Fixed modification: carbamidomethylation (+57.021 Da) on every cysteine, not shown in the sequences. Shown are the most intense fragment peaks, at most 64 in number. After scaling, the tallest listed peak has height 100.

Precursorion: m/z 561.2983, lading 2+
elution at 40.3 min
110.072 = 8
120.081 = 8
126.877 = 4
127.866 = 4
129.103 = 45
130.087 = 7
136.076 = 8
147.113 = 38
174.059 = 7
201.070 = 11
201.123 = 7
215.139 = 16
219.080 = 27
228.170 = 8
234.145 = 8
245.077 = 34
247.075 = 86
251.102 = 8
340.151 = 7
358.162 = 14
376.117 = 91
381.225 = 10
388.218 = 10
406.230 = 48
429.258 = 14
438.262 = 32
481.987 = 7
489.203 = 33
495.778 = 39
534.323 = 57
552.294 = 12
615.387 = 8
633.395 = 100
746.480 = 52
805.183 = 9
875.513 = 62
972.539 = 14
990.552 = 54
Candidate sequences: {"MDEIVKATSK": "confident, 99%"}
Chemical formula: C47H84N12O17S
Theoretical neutral mass: 1120.5798 Da
Intensity explained: 89%
Bonds covered: 8 of 9
Species: Homo sapiens
Explained peaks:
- y1, 147.113
- y2, 234.145
- y4, 406.230
- y5, 534.323
- y6, 633.395
- y7, 746.480
- y8, 875.513
- y8++, 438.262
- y9, 990.552
- y9++, 495.778
- b2, 247.075
- b3, 376.117
- b4, 489.203
- y1-H2O, 129.103
- y1-NH3, 130.087
- y4-H2O, 388.218
- y6-H2O, 615.387
- y8-H2O++, 429.258
- y9-H2O, 972.539
- a2, 219.080
- parent-H2O++, 552.294
- int. VK, 228.170
- int. DE, 245.077
- int. DEI-H2O, 340.151
- int. DEI, 358.162

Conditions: The biological material was derived from Homo sapiens. Fragment ions were generated by HCD.